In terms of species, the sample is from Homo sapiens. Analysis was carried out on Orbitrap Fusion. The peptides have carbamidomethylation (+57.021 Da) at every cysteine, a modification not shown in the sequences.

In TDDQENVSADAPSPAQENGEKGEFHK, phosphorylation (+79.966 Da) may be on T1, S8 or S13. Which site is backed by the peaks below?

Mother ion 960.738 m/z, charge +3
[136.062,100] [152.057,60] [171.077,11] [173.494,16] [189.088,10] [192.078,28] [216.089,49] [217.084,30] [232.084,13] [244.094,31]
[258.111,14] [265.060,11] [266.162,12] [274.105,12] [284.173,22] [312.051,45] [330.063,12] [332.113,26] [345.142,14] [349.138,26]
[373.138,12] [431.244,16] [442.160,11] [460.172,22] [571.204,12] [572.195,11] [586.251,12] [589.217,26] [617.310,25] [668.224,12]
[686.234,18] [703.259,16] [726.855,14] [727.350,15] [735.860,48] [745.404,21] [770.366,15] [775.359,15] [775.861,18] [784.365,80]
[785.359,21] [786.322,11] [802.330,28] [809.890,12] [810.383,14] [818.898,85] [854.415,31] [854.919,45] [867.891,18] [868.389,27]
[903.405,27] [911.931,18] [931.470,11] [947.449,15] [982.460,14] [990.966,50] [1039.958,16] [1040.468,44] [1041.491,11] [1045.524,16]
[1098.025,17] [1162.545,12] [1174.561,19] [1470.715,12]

y(15)²⁺ at 867.891 and y(16)²⁺ at 903.405 can be matched with the modification on S13, but not with it on S8. b(2) at 217.084, b(7) at 802.330 and y(16)²⁺ at 903.405: consistent with S13, not with T1. Site: S13. Peptide: TDDQENVSADAPS(+79.97)PAQENGEKGEFHK.

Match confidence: high, 99%
Assigned peaks:
818.898	y(15)-H3PO4²⁺
990.966	y(19)-H3PO4²⁺
735.860	y(13)²⁺
854.919	y(16)-H3PO4²⁺ M+1
854.415	y(16)-H3PO4²⁺
244.094	int(DQ)
217.084	b(2)
802.330	b(7)
868.389	y(15)²⁺ M+1
903.405	y(16)²⁺
589.217	b(5)
332.113	b(3)
617.310	y(5)
460.172	b(4)
284.173	y(2)
745.404	y(6)
1174.561	y(10)
867.891	y(15)²⁺
911.931	y(17)-H3PO4²⁺
686.234	b(6)-NH3
1045.524	y(9)
1039.958	y(19)²⁺
431.244	y(3)
703.259	b(6)
727.350	y(13)-NH3²⁺
770.366	y(14)-H3PO4²⁺
947.449	y(18)-H3PO4²⁺
258.111	int(QE)
726.855	y(13)-H2O²⁺
345.142	int(SADA)
373.138	int(DQE)
1470.715	y(13)
266.162	y(2)-H2O
274.105	int(SAD)
571.204	b(5)-H2O
265.060	int(PS(+79.97))
572.195	b(5)-NH3
931.470	y(8)
442.160	b(4)-H2O
189.088	a(2)